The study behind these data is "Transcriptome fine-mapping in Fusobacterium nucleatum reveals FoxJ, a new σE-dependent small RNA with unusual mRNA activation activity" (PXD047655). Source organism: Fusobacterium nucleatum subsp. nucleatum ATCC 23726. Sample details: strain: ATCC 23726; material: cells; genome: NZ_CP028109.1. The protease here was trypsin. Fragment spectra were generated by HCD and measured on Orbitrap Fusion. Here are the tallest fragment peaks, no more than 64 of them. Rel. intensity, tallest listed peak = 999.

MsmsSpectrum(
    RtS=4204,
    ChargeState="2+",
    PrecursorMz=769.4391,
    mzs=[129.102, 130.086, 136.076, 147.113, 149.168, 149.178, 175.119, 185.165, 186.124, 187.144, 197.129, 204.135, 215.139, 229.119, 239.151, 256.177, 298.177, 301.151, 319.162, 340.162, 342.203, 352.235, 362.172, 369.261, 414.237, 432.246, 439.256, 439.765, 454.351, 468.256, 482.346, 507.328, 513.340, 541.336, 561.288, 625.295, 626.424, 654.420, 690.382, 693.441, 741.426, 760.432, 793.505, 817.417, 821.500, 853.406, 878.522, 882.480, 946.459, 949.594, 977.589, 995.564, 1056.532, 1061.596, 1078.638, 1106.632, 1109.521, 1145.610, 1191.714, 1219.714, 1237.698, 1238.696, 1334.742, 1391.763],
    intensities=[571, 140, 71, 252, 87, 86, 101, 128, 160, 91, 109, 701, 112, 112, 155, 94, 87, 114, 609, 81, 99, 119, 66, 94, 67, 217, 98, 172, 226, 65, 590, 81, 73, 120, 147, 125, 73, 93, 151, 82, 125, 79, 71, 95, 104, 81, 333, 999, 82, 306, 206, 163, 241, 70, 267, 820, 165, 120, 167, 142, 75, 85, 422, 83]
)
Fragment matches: 147.113 y1 +K; 204.135 y2 +G; 319.162 y3 +N[Deamidated]; 432.246 y4 +I; 561.288 y5 +E; 1056.532 y11; 256.177 b2 +VR; 369.261 b3 +L; 482.346 b4 +I; 693.441 b7 +PGG; 821.500 b8 +Q; 878.522 b9 +G; 439.765 b9^2; 977.589 b10 +V; 1106.632 b11 +E; 1219.714 b12 +I; 1334.742 b13 +N[Deamidated]; 1391.763 b14 +G; 129.102 y1-18; 130.086 y1-17; 186.124 y2-18; 301.151 y3-18; 414.237 y4-18; 239.151 b2-17; 352.235 b3-17; 454.351 a4; 793.505 a8; 949.594 a10; 1078.638 a11; 1191.714 a12; 760.432 precursor-18^2; 229.119 int VE; 340.162 int PGGQ; 342.203 int VEI
Interpretation: VRLIPGGQGVEIN[Deamidated]GK
Reliability: 0.99
Chemical formula: C67H116N20O21 | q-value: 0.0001 | From protein: Small ribosomal subunit protein uS9 (rpsI, Q8RGG8) | Location: 21-35 | Taxon: Fusobacterium nucleatum